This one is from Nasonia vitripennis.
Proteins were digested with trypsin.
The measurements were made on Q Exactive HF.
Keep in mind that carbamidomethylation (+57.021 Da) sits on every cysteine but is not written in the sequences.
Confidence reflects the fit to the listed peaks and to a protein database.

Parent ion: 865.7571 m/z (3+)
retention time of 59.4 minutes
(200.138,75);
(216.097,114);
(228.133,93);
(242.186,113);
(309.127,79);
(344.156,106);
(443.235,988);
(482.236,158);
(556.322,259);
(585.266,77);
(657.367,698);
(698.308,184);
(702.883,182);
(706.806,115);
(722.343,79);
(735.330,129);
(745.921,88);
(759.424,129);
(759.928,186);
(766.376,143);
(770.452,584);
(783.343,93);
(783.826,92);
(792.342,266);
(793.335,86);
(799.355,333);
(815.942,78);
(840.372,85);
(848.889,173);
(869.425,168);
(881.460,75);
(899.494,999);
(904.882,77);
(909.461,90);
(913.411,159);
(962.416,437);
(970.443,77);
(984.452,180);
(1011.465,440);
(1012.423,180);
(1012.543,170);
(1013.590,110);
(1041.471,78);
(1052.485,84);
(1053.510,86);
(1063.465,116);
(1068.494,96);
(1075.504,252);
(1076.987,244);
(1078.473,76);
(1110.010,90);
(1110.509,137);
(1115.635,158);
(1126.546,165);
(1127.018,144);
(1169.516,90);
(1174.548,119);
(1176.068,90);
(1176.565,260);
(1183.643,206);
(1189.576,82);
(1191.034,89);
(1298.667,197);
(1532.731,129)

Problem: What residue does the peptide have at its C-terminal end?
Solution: R, arginine.

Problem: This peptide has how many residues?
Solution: 24 residues.

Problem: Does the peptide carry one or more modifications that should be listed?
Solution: Yes, the peptide carries deamidation on N9.

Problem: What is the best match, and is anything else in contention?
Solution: GNHKGDLFN[+0.9840]GQQDGNIEITLPNGR - near certain

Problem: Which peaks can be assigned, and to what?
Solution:
200.138  internal-NI-CO
228.133  internal-NI
309.127  b3
443.235  y4
556.322  y5
585.266  b11^2+
657.367  y6
698.308  b13-NH3^2+
706.806  b13^2+
735.330  b14^2+
770.452  y7
783.343  b15-H2O^2+
783.826  b15-NH3^2+
792.342  b15^2+
840.372  b16-NH3^2+
848.889  b16^2+
869.425  b8
899.494  y8
904.882  b17-NH3^2+
913.411  b17^2+
984.452  b9
1011.465  b19-H2O^2+
1041.471  b10
1068.494  b20-NH3^2+
1169.516  b11
1183.643  y11
1298.667  y12

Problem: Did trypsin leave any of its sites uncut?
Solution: Yes, 1; the enzyme did not cut after K4.

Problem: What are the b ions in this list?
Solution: b3, b8, b9, b10, b11, b13, b14, b15, b16 and b17.

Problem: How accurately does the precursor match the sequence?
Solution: Calculated m/z: 865.7564; error: +0.8 ppm.